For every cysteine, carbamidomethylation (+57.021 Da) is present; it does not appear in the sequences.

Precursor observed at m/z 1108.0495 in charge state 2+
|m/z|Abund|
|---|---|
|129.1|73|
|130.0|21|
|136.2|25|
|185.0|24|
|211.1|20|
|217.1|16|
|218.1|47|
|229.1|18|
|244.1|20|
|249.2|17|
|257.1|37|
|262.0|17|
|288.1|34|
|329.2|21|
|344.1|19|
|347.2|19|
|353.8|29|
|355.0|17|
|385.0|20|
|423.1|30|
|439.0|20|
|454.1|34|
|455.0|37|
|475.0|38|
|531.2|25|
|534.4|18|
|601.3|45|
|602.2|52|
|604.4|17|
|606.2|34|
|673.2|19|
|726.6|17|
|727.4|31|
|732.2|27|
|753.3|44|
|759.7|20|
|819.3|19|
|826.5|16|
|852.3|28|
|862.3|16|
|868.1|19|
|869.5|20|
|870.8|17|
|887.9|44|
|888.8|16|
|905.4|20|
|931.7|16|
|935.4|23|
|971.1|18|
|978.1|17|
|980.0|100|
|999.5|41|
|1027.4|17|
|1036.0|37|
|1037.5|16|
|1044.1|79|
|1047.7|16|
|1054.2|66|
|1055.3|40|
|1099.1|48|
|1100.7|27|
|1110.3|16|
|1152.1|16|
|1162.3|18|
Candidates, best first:
1. KKPSPFTFEVWDFMQEAK - confident, 99%
PTMs: none
Monoisotopic mass: 2214.0820 Da
Precursor mass error: +1.1 ppm
Share of listed intensity explained: 43%
Ion assignments: 218.1 (y2 +AK), 347.2 (y3 +E), 475.0 (y4 +Q), 606.2 (y5 +M), 753.3 (y6 +F), 1054.2 (y8 +WD), 887.9 (y14(2+)), 980.0 (y16(2+) +PS), 1044.1 (y17(2+) +K), 257.1 (b2 +KK), 870.8 (b14(2+)), 999.5 (b16(2+) +QE), 129.1 (y1-H2O), 423.1 (b4-H2O), 229.1 (a2), 905.4 (a8), 1099.1 (prec-H2O(2+)), 1055.3 (y8 iso1)

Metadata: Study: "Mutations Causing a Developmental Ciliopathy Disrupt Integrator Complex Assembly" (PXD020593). The study covers Drosophila melanogaster and Homo sapiens. Conditions of this sample: strain: S2. The proteins underwent trypsin digestion. Tandem mass spectra were obtained on Orbitrap Fusion. Low-resolution MS/MS; allow 0.5 m/z on fragment masses.